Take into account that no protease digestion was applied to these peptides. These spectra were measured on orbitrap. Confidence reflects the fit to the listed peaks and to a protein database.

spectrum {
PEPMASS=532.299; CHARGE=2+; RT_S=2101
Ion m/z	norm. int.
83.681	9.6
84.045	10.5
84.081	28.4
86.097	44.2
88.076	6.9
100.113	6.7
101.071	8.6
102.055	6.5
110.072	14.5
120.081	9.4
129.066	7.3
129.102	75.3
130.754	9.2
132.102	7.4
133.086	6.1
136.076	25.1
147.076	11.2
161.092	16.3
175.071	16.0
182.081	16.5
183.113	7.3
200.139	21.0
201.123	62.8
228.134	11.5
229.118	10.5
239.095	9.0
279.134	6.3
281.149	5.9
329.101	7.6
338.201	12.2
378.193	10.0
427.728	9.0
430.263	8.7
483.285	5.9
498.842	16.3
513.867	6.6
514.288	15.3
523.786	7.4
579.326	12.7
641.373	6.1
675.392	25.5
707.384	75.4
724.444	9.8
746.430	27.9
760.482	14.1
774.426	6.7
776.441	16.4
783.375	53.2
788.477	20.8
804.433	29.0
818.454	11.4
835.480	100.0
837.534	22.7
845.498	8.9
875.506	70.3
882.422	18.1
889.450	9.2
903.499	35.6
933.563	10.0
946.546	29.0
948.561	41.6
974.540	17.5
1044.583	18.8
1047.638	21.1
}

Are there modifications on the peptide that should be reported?
Modifications to report: none.

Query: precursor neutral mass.
The expression (m/z − 1.00728) × 2 evaluates to 1062.583 Da.

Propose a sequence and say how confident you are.
DLKQRYVAA
Assignment confidence: 0.99

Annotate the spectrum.
immonium Q-NH3 (84.045); immonium K-NH3 (84.081); immonium L/I (86.097); immonium Q (101.071); immonium Y (136.076); y2 (161.092); a2 (201.123); b2 (229.118); parent-NH3^2+ (523.786); y5 (579.326); b5 (641.373); y6 (707.384); a6 (776.441); b6 (804.433); y7-NH3 (818.454); y7 (835.480); a7 (875.506); b7 (903.499); a8 (946.546); y8 (948.561); b8 (974.540)

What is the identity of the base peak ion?
Assignment for m/z 835.480: y7, i.e. the last 7 residues (KQRYVAA), charge 1+.

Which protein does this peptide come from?
Olfactomedin-like protein 2B (OLFML2B, Q68BL8), residues 589 to 597.

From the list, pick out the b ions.
b2, b5, b6, b7 and b8.

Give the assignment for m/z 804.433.
m/z 804.433 is assigned as b6, that is, the first 6 residues (DLKQRY), charge 1+.